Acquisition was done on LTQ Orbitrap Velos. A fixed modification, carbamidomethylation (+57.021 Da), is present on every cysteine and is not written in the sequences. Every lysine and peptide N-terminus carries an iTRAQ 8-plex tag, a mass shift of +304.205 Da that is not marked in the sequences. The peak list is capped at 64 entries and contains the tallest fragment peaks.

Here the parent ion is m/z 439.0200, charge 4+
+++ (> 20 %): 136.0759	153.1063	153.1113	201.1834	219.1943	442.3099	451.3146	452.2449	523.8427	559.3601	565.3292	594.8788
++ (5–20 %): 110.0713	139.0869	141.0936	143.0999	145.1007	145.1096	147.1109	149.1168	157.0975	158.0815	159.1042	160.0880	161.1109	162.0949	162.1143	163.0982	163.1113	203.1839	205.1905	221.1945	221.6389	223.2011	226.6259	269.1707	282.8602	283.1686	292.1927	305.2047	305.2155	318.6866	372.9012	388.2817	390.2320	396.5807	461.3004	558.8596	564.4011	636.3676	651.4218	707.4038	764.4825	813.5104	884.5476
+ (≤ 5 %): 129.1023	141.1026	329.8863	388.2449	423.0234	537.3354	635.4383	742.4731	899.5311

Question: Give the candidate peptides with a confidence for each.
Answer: M[+15.9949]IAAYKK, high

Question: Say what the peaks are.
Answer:
  136.0759 Y immonium
  305.2155 tag ion
  423.0234 p-CH4SO(4+)
  442.3099 y2(2+)
  451.3146 y1
  452.2449 b1
  523.8427 y3(2+)
  537.3354 a2
  559.3601 y4(2+)
  565.3292 b2
  594.8788 y5(2+)
  636.3676 b3
  651.4218 y6(2+)
  707.4038 b4